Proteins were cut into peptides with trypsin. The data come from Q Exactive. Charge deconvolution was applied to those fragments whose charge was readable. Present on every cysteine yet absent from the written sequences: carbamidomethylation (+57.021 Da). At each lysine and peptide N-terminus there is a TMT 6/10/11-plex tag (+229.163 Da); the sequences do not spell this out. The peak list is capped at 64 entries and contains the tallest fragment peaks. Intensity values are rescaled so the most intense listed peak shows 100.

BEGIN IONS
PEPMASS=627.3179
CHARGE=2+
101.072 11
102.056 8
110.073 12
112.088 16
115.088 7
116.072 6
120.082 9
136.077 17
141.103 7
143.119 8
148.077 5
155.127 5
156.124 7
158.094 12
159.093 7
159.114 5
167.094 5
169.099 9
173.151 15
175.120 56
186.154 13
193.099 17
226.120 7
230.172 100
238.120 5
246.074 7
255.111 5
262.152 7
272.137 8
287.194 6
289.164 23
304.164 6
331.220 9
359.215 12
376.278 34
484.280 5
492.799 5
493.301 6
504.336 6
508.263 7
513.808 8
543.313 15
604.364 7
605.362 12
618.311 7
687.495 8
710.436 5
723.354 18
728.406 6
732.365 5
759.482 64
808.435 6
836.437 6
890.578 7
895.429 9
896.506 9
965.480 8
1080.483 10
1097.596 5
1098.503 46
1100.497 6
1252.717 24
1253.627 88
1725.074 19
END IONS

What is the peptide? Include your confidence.
EYGGSLENR 99%

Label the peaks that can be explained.
y(1) at 175.12, y(2) at 289.16, y(7) at 732.37, y(8) at 895.43, b(1) at 359.22, b(5) at 723.35, b(6) at 836.44, b(7) at 965.48, y(1)-NH3 at 158.09, y(2)-NH3 at 272.14, a(1) at 331.22, imm(E) at 102.06, imm(R-NH3) at 112.09, imm(Y) at 136.08, tag ion at 230.17

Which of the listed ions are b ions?
b1, b5, b6 and b7.

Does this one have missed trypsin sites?
Missed cleavages: none.

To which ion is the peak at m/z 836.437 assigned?
The ion b(6) accounts for m/z 836.437: the first 6 residues (EYGGSL), charge 1+.